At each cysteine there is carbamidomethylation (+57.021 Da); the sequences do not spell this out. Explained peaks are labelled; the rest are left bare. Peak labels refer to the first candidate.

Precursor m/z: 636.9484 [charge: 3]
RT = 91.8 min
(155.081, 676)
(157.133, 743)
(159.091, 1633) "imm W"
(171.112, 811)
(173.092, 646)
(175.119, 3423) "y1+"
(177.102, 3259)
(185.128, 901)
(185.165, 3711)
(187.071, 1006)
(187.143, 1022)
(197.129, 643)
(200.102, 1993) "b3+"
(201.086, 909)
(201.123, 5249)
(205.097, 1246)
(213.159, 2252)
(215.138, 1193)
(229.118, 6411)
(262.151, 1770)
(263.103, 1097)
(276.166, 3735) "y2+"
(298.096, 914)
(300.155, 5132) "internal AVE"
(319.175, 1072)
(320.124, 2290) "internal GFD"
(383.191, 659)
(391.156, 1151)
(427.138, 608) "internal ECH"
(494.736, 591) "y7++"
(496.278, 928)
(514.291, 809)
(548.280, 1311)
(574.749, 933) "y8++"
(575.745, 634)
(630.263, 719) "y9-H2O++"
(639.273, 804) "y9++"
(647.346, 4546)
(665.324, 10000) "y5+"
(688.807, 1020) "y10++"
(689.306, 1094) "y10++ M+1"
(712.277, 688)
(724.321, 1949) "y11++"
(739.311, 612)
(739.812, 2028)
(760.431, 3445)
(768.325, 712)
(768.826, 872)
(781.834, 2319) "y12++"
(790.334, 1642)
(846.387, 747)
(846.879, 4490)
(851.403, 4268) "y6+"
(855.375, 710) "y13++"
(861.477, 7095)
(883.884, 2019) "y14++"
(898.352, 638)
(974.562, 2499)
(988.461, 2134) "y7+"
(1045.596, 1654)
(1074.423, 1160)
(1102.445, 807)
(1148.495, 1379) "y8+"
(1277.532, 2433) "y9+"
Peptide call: AAGFDAVECHWPYETR
Certainty: 99%
Modified residues: only the fixed ones
Elemental formula: C85H117N23O26S
Monoisotopic mass: 1907.8261 Da
Precursor error: -1.4 ppm
Intensity explained: 41%
Backbone bonds with an ion: 12 of 15

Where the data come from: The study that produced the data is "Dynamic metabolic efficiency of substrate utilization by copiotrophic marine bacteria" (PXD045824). The study's record names Alteromonas macleodii and Ruegeria pomeroyi DSS-3. Recorded for this sample: strain: DSS-3; material: cells; medium: acetate. Cleavage enzyme: trypsin. The instrument was Orbitrap Fusion.